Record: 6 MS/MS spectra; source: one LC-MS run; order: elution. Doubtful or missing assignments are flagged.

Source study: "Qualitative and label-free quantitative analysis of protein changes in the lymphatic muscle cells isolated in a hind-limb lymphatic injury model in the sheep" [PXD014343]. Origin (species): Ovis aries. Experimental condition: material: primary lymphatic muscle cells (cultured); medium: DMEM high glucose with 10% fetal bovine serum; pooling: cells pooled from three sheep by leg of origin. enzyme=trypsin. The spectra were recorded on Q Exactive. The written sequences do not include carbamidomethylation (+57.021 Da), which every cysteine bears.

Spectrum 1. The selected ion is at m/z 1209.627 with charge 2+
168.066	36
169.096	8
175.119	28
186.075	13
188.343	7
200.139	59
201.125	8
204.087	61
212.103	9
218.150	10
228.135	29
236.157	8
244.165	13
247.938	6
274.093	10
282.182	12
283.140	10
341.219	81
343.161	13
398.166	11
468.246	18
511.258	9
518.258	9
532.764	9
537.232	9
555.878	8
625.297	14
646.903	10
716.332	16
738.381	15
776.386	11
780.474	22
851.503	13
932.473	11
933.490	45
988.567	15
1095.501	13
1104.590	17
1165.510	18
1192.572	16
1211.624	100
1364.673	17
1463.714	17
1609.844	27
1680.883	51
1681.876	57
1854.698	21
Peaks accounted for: 218.15 [y2], 780.47 [y7], 851.50 [y8], 988.57 [y9], 1609.84 [y14], 1680.88 [y15], 228.14 [b2], 343.16 [b3], 625.30 [b6], 738.38 [b7], 201.13 [y2-NH3], 537.23 [b5-NH3], 200.14 [a2], 282.18 [int PAI], 283.14 [int NPA], 398.17 [int DNPA], 468.25 [int PAIAD], 1681.88 [y15 13C]
Likeliest peptide: NIDNPAIADIYTEHAHQVVVAK - probable

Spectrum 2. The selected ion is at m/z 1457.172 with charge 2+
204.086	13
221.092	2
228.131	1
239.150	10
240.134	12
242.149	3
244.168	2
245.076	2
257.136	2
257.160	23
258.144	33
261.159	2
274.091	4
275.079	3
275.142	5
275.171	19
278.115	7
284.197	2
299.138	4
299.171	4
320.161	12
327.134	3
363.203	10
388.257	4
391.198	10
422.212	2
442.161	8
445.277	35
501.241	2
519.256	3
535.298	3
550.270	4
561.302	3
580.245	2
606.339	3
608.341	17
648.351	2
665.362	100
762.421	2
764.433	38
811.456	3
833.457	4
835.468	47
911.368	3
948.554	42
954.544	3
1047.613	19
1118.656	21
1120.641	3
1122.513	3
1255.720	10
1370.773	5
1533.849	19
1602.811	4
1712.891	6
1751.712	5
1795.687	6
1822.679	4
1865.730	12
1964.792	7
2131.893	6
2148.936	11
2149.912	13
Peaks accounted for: 275.17 [y2], 388.26 [y3], 445.28 [y4], 608.34 [y5], 665.36 [y6], 764.43 [y7], 835.47 [y8], 948.55 [y9], 1047.61 [y10], 1118.66 [y11], 1255.72 [y12], 320.16 [b3], 1795.69 [b15], 2149.91 [b19], 257.16 [y2-H2O], 258.14 [y2-NH3], 580.25 [b5-H2O], 2131.89 [b19-H2O], 221.09 [int GY], 242.15 [int IQ], 245.08 [int DE], 275.08 [int NC], 278.12 [int GYG], 284.20 [int AVL], 299.14 [int YY-CO], 299.17 [int GIQ], 327.13 [int YY], 391.20 [int AVGY], 422.21 [int NHAV], 442.16 [int YYD]
Likeliest peptide: GVYYDENCNSDNLNHAVLAVGYGIQK - probable

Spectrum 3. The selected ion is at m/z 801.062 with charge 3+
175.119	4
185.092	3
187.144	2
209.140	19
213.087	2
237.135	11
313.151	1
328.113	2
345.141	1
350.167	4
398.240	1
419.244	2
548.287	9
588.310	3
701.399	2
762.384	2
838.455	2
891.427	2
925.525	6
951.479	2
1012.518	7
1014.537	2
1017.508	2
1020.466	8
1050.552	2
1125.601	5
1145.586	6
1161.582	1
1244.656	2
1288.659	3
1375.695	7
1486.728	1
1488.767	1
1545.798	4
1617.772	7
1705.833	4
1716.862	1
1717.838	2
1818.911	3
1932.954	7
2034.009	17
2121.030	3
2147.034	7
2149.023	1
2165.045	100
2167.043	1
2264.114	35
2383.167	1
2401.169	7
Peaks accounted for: 175.12 [y1], 588.31 [y5], 701.40 [y6], 838.46 [y7], 1012.52 [y9], 1125.60 [y10], 1288.66 [y11], 1375.70 [y12], 1488.77 [y13], 1545.80 [y14], 213.09 [b2], 328.11 [b3], 185.09 [a2], 2401.17 [parent]
Likeliest peptide: DPDQTEGLGLSYLSSHIANVER - probable

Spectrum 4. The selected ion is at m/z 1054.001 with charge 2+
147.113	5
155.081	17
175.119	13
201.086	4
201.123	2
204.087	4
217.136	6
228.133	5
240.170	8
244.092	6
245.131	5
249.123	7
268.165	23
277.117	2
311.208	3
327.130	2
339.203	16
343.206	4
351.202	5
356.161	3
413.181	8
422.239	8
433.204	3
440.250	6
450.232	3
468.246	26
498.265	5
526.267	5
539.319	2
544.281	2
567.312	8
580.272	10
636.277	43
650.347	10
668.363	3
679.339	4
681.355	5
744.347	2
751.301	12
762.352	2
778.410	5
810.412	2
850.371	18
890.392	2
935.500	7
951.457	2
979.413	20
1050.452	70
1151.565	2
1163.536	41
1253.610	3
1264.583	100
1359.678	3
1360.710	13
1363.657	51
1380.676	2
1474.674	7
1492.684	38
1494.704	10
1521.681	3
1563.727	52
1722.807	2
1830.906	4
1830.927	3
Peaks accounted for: 175.12 [y1], 636.28 [y5], 751.30 [y6], 850.37 [y7], 979.41 [y8], 1050.45 [y9], 1163.54 [y10], 1264.58 [y11], 1363.66 [y12], 1492.68 [y13], 1563.73 [y14], 1830.91 [y17], 277.12 [b2], 544.28 [b5], 744.35 [b7], 1474.67 [y13-H2O], 356.16 [b3-H2O], 413.18 [b4-H2O], 526.27 [b5-H2O], 249.12 [a2], 155.08 [int PG], 201.09 [int AE], 201.12 [int VT], 268.17 [int PGL], 339.20 [int PGLA], 468.25 [int PGLAE], 567.31 [int PGLAEV]
Likeliest peptide: EFPGLAEVTIAEVDCTAER - secure
Likely interfering peptide: GMSLNLEPDNVGVVVFGNDK (2+), giving 147.11 [y1], 433.20 [y4], 580.27 [y5], 679.34 [y6], 778.41 [y7]

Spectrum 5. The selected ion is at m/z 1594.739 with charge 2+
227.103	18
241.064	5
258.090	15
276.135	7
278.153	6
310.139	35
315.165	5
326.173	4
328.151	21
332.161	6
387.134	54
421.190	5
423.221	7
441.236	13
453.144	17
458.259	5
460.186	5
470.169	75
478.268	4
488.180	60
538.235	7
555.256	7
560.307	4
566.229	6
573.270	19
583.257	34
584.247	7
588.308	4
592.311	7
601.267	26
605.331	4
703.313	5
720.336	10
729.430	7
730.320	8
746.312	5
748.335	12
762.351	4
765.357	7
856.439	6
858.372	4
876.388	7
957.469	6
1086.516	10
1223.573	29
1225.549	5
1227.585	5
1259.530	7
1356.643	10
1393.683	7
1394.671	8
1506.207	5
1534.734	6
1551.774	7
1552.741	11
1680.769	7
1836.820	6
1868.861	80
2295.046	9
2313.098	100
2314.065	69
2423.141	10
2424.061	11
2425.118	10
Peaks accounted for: 278.15 [y2], 478.27 [y4], 592.31 [y5], 856.44 [y7], 957.47 [y8], 1086.52 [y9], 1223.57 [y10], 1393.68 [y12], 1551.77 [y14], 1680.77 [y15], 1868.86 [y17], 2313.10 [y21], 258.09 [b2], 387.13 [b3], 488.18 [b4], 601.27 [b5], 748.34 [b6], 876.39 [b7], 1534.73 [y14-NH3], 2295.05 [y21-H2O], 2423.14 [y22-H2O], 1506.21 [y27-NH3++], 470.17 [b4-H2O], 583.26 [b5-H2O], 730.32 [b6-H2O], 858.37 [b7-H2O], 460.19 [a4], 573.27 [a5], 720.34 [a6], 227.10 [int PE], 276.14 [int FQ], 310.14 [int PET-H2O], 315.17 [int NSI], 328.15 [int PET], 332.16 [int PSF], 441.24 [int PETL]
Likeliest peptide: CPETLFQPSFIGMESAGIHETTYNSIMK - secure

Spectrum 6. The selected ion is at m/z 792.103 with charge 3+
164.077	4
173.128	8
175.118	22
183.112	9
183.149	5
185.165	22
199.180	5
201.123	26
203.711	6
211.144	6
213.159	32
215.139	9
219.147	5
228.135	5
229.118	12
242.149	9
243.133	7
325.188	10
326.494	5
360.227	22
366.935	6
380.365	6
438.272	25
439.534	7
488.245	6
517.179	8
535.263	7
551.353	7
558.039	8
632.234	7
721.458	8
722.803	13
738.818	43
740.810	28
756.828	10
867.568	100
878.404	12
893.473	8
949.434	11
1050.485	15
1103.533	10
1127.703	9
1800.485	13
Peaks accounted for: 867.57 [y8], 213.16 [b2], 360.23 [b3], 1103.53 [b11], 185.17 [a2], 325.19 [int PLN], 438.27 [int PLNL], 551.35 [int PLNLI]
Likeliest peptide: VIFVQGGGCGQFSAVPLNLIGLK - uncertain